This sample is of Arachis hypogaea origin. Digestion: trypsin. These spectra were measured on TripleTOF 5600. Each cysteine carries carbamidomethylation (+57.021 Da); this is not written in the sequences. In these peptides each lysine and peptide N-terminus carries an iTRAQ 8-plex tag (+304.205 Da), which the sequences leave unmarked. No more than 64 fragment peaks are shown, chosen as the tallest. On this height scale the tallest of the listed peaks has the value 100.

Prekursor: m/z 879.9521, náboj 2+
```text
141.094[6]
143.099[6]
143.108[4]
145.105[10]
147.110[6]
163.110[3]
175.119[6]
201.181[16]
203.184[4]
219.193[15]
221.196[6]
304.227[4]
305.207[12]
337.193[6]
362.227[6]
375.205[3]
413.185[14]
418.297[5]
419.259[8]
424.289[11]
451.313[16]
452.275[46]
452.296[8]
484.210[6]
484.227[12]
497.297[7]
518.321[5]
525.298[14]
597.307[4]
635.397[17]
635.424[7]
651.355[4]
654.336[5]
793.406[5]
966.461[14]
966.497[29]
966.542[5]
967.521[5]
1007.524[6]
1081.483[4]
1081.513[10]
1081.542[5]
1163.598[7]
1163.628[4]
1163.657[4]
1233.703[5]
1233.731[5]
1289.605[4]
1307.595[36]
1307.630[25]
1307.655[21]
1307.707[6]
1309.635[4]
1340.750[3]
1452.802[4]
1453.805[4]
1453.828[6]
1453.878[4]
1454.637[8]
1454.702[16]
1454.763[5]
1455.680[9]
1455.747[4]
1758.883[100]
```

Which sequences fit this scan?
FPEN(deam)SVELYAER
Chance of being right: 99%

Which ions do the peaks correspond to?
y1 175.12 | y3 375.21 | a1 424.29 | b1 452.28 | y5 651.36 | b4 793.41 | y8 966.50 | y9 1081.51 | y11-18 1289.61 | y11 1307.60 | b10 1455.75 | prec 1758.88

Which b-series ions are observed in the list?
b1, b4 and b10.

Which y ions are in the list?
y1, y3, y5, y8, y9 and y11.

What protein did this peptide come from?
40S ribosomal protein S3 (Ahy_A01g001693, A0A0A6ZDX8), residues 80 to 91 (other genes whose proteins hold it: 1).